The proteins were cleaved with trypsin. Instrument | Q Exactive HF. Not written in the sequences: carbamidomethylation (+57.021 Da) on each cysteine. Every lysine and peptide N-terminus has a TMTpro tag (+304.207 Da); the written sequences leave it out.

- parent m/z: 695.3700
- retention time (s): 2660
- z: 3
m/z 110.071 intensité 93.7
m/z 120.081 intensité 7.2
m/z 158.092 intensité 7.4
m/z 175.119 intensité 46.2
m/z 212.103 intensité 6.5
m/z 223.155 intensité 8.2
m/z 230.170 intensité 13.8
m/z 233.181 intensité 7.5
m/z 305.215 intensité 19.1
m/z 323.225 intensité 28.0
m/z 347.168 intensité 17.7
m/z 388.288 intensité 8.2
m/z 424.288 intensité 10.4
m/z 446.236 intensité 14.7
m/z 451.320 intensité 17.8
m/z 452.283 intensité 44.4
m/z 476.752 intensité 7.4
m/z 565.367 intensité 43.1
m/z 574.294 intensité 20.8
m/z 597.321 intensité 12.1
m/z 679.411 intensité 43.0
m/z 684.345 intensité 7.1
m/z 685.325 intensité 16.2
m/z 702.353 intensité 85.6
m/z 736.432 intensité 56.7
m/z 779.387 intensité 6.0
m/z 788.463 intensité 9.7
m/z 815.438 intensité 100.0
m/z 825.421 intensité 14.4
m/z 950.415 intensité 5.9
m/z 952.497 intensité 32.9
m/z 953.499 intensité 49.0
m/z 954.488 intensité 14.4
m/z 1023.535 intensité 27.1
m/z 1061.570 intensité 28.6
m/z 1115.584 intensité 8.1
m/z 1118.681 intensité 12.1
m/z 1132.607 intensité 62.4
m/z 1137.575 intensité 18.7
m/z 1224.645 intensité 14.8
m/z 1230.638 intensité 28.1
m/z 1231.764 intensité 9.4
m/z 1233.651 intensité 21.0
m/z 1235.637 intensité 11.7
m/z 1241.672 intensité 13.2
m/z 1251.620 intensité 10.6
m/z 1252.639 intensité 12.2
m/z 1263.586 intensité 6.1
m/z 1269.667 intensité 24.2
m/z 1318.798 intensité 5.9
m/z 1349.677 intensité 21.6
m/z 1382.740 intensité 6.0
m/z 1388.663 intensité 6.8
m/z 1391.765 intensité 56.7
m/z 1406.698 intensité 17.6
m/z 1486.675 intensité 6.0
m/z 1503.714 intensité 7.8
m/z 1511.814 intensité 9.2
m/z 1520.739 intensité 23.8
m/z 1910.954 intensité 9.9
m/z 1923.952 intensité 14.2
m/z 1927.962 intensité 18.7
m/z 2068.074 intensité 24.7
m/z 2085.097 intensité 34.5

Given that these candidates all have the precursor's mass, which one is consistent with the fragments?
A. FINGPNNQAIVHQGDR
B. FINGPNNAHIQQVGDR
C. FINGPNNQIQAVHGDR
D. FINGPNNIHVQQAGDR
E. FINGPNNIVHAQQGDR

Option: B; peptide: FINGPNNAHIQQVGDR.

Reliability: 99%
Ion assignments: 110.07 imm. H, 120.08 imm. F, 158.09 y1-NH3, 175.12 y1, 212.10 internal PN, 305.22 whole tag, 347.17 y3, 424.29 a1, 446.24 y4, 452.28 b1, 476.75 y8++, 565.37 b2, 574.29 y5, 679.41 b3, 684.35 y6-H2O, 685.33 y6-NH3, 702.35 y6, 736.43 b4, 815.44 y7, 952.50 y8, 1023.54 y9, 1061.57 b7, 1115.58 b8-NH3, 1132.61 b8, 1137.58 y10, 1241.67 a9, 1251.62 y11, 1252.64 b9-NH3, 1269.67 b9, 1382.74 b10, 1388.66 y13-NH3